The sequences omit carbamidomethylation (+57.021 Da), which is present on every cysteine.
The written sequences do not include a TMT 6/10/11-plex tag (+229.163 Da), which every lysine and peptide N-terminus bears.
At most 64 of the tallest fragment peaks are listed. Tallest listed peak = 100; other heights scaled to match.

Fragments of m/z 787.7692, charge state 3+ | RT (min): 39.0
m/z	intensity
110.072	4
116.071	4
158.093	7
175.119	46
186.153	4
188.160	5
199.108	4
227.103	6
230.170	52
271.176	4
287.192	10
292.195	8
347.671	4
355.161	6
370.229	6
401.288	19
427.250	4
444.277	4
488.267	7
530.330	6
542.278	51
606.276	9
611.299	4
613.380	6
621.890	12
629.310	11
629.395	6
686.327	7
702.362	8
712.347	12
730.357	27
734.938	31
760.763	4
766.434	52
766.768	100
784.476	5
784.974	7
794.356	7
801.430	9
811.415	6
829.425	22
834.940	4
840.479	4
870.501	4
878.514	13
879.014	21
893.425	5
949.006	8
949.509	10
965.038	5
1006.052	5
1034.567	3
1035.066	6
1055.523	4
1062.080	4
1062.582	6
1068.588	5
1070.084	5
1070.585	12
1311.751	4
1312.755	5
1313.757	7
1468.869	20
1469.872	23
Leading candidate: GM[+15.9949]GDSTVPEQQKVELLR (prob. 99%)
Molecular formula: C95[13C]8H175N25[15N]2O33S; Mass error: +3.5 ppm; Matched intensity: 75%; Protein match: Carnitine O-acetyltransferase (Crat, P47934); Taxon: Mus musculus
Annotation: 158.093 -> y1-NH3; 175.119 -> y1; 230.170 -> cleaved tag; 271.176 -> y2-NH3; 287.192 -> b1; 355.161 -> int. PEQ; 370.229 -> b2-CH4SO; 401.288 -> y3; 427.250 -> b3-CH4SO; 530.330 -> y4; 542.278 -> b4-CH4SO; 606.276 -> b4; 613.380 -> y8-NH3^2; 621.890 -> y8^2; 629.310 -> b5-CH4SO; 629.395 -> y5; 730.357 -> b6-CH4SO; 734.938 -> y10^2; 766.434 -> p-CH4SO^3; 766.768 -> p-CH4SO^3 iso1; 784.476 -> y11^2; 784.974 -> y11^2 iso1; 794.356 -> b6; 829.425 -> b7-CH4SO; 840.479 -> int. PEQQK; 878.514 -> y13^2; 879.014 -> y13^2 iso1; 893.425 -> b7; 1055.523 -> b9-CH4SO; 1468.869 -> y10; 1469.872 -> y10 iso1

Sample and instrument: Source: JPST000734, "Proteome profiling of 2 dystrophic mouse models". The sample was prepared from Mus musculus. Recorded for this sample: strain: C57BL/6 background; material: tibialis anterior muscle; health: mixed: healthy and Duchenne muscular dystrophy models; time: 16 weeks of age; multiplexed genotypes: wild type, mdx, mdx52 (3 mice each); fraction: IEF fraction 55. Proteins were digested with trypsin. Measured on Q Exactive (HCD).